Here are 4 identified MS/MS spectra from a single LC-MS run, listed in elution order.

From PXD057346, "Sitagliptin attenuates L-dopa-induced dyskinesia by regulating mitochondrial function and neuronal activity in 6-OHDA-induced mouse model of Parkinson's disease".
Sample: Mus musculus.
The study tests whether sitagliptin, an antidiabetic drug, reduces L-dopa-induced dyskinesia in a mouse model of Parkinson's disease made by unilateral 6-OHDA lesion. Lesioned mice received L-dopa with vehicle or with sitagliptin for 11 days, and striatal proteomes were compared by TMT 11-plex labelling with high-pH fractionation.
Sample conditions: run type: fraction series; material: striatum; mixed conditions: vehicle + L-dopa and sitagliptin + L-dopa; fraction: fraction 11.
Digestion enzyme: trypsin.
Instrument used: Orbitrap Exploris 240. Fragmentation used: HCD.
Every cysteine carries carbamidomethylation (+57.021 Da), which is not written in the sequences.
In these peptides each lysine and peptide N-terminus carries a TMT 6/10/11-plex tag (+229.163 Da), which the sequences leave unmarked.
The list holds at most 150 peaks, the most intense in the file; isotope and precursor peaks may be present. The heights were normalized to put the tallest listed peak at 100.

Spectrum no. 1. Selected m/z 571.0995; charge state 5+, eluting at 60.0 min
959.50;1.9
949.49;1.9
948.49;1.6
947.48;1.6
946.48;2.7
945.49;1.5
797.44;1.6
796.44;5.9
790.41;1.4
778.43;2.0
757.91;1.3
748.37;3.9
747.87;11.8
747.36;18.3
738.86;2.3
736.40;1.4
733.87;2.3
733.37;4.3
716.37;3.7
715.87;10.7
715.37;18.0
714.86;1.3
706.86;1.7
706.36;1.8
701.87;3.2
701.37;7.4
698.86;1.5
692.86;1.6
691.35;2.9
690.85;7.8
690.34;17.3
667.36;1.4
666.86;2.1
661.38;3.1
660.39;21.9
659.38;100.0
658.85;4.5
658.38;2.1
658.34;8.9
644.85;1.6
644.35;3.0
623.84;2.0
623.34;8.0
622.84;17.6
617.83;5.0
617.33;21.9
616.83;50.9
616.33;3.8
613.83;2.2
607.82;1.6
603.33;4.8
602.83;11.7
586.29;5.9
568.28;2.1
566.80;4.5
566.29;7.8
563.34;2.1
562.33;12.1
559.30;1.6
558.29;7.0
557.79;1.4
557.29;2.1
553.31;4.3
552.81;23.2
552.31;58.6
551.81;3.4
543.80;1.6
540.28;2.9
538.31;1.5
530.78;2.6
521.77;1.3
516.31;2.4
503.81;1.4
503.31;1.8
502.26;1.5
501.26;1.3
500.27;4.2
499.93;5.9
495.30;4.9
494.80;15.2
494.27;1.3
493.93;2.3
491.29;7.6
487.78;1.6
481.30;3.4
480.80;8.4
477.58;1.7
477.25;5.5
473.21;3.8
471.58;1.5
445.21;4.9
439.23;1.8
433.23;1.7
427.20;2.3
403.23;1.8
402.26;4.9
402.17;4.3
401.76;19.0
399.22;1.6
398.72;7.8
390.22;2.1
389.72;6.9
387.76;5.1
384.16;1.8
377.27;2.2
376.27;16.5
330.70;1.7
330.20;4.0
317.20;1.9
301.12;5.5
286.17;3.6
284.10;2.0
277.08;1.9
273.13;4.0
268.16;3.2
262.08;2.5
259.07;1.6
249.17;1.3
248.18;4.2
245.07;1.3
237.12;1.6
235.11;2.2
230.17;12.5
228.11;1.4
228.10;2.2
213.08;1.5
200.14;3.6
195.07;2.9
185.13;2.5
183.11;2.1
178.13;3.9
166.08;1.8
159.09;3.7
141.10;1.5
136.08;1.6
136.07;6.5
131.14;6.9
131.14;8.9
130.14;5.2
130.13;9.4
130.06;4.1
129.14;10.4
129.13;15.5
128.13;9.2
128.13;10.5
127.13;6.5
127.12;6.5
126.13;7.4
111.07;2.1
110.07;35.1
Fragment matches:
mz,ion
376.27,y1 +K
491.29,y2 +D
562.33,y3 +A
659.38,y4 +P
330.20,y4²⁺
796.44,y5 +H
398.72,y5²⁺
959.50,y6 +Y
530.78,y7²⁺ +T
566.29,y8²⁺ +A
622.84,y9²⁺ +L
736.40,y11²⁺ +NI
317.20,b1 +S
401.76,b3²⁺ +QK
494.80,b4²⁺ +W
552.31,b5²⁺ +D
616.83,b6²⁺ +E
690.34,b7²⁺ +M(+15.99)
747.36,b8²⁺ +N
946.48,b12²⁺
778.43,y5-H2O
389.72,y5-H2O²⁺
521.77,y7-H2O²⁺
557.29,y8-H2O²⁺
613.83,y9-H2O²⁺
543.80,b5-NH3²⁺
607.82,b6-H2O²⁺
738.86,b8-NH3²⁺
185.13,internal-LA
235.11,internal-HP
245.07,internal-DE
259.07,internal-EM(+15.99)-H2O
262.08,internal-M(+15.99)N
268.16,internal-LAT-H2O
273.13,internal-YH-CO
277.08,internal-EM(+15.99)
286.17,internal-LAT
301.12,internal-YH
384.16,internal-TYH-H2O
402.17,internal-TYH
473.21,internal-ATYH
110.07,imm H
136.07,imm Y
159.09,imm W
230.17,whole tag
126.13,tag reporter
127.12,tag reporter
127.13,tag reporter
128.13,tag reporter
128.13,tag reporter
129.13,tag reporter
129.14,tag reporter
130.13,tag reporter
130.14,tag reporter
131.14,tag reporter
131.14,tag reporter
111.07,imm H isotope
330.70,y4²⁺ isotope
377.27,y1 isotope
390.22,y5-H2O²⁺ isotope
399.22,y5²⁺ isotope
402.26,b3²⁺ isotope
495.30,b4²⁺ isotope
552.81,b5²⁺ isotope
553.31,b5²⁺ 2nd isotope
557.79,y8-H2O²⁺ isotope
563.34,y3 isotope
566.80,y8²⁺ isotope
617.33,b6²⁺ isotope
617.83,b6²⁺ 2nd isotope
623.34,y9²⁺ isotope
623.84,y9²⁺ 2nd isotope
660.39,y4 isotope
661.38,y4 2nd isotope
690.85,b7²⁺ isotope
691.35,b7²⁺ 2nd isotope
747.87,b8²⁺ isotope
748.37,b8²⁺ 2nd isotope
797.44,y5 isotope
Top candidate: SQKWDEM(+15.99)NILATYHPADK as its M+1 isotope (prob. 0.99)
Taxon: Mus musculus; Residues the ladder does not order: Q2-K3

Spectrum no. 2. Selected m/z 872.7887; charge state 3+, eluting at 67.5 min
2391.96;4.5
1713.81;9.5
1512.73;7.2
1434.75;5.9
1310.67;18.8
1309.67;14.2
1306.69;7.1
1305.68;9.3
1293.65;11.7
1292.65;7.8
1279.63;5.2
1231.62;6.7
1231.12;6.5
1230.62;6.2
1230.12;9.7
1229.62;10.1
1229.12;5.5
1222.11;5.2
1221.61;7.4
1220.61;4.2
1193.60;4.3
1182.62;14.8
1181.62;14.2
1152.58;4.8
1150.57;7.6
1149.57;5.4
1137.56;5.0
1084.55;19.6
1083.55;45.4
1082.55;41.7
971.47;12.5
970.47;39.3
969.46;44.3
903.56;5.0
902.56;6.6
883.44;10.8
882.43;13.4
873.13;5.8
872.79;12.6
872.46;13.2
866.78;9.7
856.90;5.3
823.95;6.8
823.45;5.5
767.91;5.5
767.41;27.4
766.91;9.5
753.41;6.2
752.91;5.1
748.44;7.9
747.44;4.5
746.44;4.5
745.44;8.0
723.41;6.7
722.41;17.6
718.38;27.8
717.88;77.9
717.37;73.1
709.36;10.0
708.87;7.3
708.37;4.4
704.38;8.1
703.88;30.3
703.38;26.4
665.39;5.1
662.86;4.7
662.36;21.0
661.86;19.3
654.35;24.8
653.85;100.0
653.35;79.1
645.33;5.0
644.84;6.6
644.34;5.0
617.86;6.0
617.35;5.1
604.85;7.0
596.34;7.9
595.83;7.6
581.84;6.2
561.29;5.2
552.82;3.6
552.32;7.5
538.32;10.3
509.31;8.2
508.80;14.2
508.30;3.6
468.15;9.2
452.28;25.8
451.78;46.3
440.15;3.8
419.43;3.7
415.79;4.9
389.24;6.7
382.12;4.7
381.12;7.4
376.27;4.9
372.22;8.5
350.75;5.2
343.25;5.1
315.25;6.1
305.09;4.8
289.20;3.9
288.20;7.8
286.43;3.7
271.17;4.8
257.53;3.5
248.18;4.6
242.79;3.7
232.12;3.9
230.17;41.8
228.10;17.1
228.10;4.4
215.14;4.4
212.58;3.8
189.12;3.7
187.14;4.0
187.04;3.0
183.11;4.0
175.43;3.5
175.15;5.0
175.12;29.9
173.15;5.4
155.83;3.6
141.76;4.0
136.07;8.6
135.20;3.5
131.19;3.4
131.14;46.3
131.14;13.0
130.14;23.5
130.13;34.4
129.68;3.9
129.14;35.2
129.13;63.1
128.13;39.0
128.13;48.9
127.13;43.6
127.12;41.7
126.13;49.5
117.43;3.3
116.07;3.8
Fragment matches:
mz,ion
175.12,y1 +R
288.20,y2 +L
389.24,y3 +T
665.39,y5 +YI
722.41,y6 +G
882.43,y7 +C
969.46,y8 +S
1082.55,y9 +I
1181.62,y10 +V
1309.67,y11 +Q
856.90,y15²⁺
343.25,b1 +L
350.75,b2²⁺ +K
902.56,b4 +SD
451.78,b4²⁺
508.80,b5²⁺ +N
552.32,b6²⁺ +S
595.83,b7²⁺ +S
1305.68,b8 +D
653.35,b8²⁺
717.37,b9²⁺ +Q
766.91,b10²⁺ +V
823.45,b11²⁺ +I
1220.61,b18²⁺
271.17,y2-NH3
372.22,y3-NH3
1292.65,y11-NH3
644.34,b8-H2O²⁺
708.37,b9-H2O²⁺
708.87,b9-NH3²⁺
315.25,a1
187.14,internal-IT-CO
215.14,internal-IT
305.09,internal-SCG
381.12,internal-CGY
468.15,internal-SCGY
136.07,imm Y
230.17,whole tag
126.13,tag reporter
127.12,tag reporter
127.13,tag reporter
128.13,tag reporter
128.13,tag reporter
129.13,tag reporter
129.14,tag reporter
130.13,tag reporter
130.14,tag reporter
131.14,tag reporter
131.14,tag reporter
452.28,b4²⁺ isotope
509.31,b5²⁺ isotope
552.82,b6²⁺ isotope
596.34,b7²⁺ isotope
644.84,b8-H2O²⁺ isotope
653.85,b8²⁺ isotope
654.35,b8²⁺ 2nd isotope
709.36,b9-NH3²⁺ isotope
717.88,b9²⁺ isotope
718.38,b9²⁺ 2nd isotope
723.41,y6 isotope
767.41,b10²⁺ isotope
767.91,b10²⁺ 2nd isotope
823.95,b11²⁺ isotope
883.44,y7 isotope
903.56,b4 isotope
970.47,y8 isotope
971.47,y8 2nd isotope
1083.55,y9 isotope
1084.55,y9 2nd isotope
1182.62,y10 isotope
1293.65,y11-NH3 isotope
1306.69,b8 isotope
1310.67,y11 isotope
Top candidate: LKSDNSSDQVISCGYITLR as its M+2 isotope (prob. 0.98)
Taxon: Mus musculus; Residues the ladder does not order: S3-D4, Y15-I16

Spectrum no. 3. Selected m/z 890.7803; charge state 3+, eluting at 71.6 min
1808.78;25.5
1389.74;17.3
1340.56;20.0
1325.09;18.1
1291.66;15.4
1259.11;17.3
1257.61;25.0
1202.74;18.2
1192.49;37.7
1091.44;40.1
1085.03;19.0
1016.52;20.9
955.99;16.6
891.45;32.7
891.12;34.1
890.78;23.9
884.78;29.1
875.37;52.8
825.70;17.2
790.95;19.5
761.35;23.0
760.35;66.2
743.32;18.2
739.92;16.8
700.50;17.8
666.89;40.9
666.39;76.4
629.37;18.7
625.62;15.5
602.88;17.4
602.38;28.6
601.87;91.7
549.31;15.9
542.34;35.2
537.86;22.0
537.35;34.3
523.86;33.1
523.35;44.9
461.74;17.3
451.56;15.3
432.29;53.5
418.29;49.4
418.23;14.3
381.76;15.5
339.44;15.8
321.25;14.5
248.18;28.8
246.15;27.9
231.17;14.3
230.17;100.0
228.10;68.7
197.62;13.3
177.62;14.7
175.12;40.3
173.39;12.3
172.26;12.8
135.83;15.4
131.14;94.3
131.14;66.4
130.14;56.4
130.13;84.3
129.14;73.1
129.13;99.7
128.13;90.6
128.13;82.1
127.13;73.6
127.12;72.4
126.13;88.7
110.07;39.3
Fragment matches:
mz,ion
175.12,y1 +R
246.15,y2 +A
760.35,y6
875.37,y7 +N(+0.98)
1091.44,y9 +TD
1192.49,y10 +T
700.50,b2 +LK
432.29,b3²⁺ +Y
537.35,b5²⁺ +PL
1202.74,b6 +E
601.87,b6²⁺
666.39,b7²⁺ +E
739.92,b8²⁺ +F
955.99,b12²⁺
743.32,y6-NH3
884.78,prec-H2O³⁺
890.78,prec³⁺
230.17,whole tag
126.13,tag reporter
127.12,tag reporter
127.13,tag reporter
128.13,tag reporter
128.13,tag reporter
129.13,tag reporter
129.14,tag reporter
130.13,tag reporter
130.14,tag reporter
131.14,tag reporter
131.14,tag reporter
231.17,whole tag isotope
537.86,b5²⁺ isotope
602.38,b6²⁺ isotope
602.88,b6²⁺ 2nd isotope
666.89,b7²⁺ isotope
761.35,y6 isotope
891.12,prec³⁺ isotope
891.45,prec³⁺ 2nd isotope
Top candidate: LKYPLEEFTTDN(+0.98)QQEEAR (prob. 0.99)
Precursor error: -14.9 ppm; Taxon: Mus musculus; Residues the ladder does not order: L1-K2, P4-L5, T10-D11, Q13-E16

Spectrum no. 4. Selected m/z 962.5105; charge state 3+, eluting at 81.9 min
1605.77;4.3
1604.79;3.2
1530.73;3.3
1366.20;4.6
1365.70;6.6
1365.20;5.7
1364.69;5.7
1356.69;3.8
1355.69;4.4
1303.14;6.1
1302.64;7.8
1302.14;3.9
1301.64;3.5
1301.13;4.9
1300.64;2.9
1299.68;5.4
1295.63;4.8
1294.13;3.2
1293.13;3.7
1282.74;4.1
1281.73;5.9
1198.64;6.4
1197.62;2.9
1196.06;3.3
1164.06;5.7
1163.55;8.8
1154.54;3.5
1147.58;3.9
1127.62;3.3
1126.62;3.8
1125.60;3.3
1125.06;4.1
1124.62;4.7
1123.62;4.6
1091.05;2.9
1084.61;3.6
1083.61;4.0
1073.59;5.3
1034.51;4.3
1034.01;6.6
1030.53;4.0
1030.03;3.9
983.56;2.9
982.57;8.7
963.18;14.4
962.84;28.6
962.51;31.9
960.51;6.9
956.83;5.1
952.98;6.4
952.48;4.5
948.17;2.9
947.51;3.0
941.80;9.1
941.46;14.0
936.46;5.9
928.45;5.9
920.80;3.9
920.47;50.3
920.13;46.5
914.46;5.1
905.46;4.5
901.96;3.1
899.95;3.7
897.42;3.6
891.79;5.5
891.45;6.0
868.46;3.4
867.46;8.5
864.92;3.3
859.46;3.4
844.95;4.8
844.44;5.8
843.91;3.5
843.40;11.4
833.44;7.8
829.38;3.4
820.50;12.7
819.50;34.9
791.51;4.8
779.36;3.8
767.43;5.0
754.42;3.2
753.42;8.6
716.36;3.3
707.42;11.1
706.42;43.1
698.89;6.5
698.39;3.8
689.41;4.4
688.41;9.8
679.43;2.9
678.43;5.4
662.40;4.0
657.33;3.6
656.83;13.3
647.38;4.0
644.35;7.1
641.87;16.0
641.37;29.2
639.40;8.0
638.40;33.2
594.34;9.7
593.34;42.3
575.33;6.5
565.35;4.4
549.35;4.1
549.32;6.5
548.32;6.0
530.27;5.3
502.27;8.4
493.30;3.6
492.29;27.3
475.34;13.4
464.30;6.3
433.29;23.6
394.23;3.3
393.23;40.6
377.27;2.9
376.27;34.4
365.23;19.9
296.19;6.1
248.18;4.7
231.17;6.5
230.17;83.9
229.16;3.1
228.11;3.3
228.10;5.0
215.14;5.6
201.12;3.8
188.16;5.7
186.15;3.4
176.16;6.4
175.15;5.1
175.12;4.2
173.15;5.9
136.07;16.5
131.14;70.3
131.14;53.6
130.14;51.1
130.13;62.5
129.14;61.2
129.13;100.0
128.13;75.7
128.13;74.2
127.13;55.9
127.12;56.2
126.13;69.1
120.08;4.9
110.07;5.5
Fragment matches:
mz,ion
376.27,y1 +K
475.34,y2 +V
638.40,y3 +Y
753.42,y4 +D
867.46,y5 +N
1281.73,y7 +GK
641.37,y7²⁺
698.39,y8²⁺ +N
844.44,y10²⁺ +YE
901.96,y11²⁺ +N(+0.98)
952.48,y12²⁺ +T
1034.01,y13²⁺ +Y
1197.62,y16²⁺ +TLI
393.23,b1 +Y
492.29,b2 +V
593.34,b3 +T
706.42,b4 +L
819.50,b5 +I
982.57,b6 +Y
1083.61,b7 +T
1198.64,b8 +N(+0.98)
1604.79,b11 +YEN
575.33,b3-H2O
688.41,b4-H2O
365.23,a1
464.30,a2
565.35,a3
678.43,a4
791.51,a5
956.83,prec-NH3³⁺
962.51,prec³⁺
201.12,internal-VT
215.14,internal-TL
644.35,internal-GKND
136.07,imm Y
230.17,whole tag
126.13,tag reporter
127.12,tag reporter
127.13,tag reporter
128.13,tag reporter
128.13,tag reporter
129.13,tag reporter
129.14,tag reporter
130.13,tag reporter
130.14,tag reporter
131.14,tag reporter
131.14,tag reporter
231.17,whole tag isotope
377.27,y1 isotope
394.23,b1 isotope
493.30,b2 isotope
594.34,b3 isotope
639.40,y3 isotope
641.87,y7²⁺ isotope
679.43,a4 isotope
689.41,b4-H2O isotope
707.42,b4 isotope
754.42,y4 isotope
820.50,b5 isotope
844.95,y10²⁺ isotope
868.46,y5 isotope
952.98,y12²⁺ isotope
962.84,prec³⁺ isotope
963.18,prec³⁺ 2nd isotope
983.56,b6 isotope
1034.51,y13²⁺ isotope
1084.61,b7 isotope
1282.74,y7 isotope
Top candidate: YVTLIYTN(+0.98)YENGKNDYVK (prob. 0.90) or YVTLIYTNYEN(+0.98)GKNDYVK (prob. 0.05)
The doubt is over which residue is modified.
Precursor error: -12.8 ppm; Taxon: Mus musculus; Residues the ladder does not order: Y9-E10, G12-K13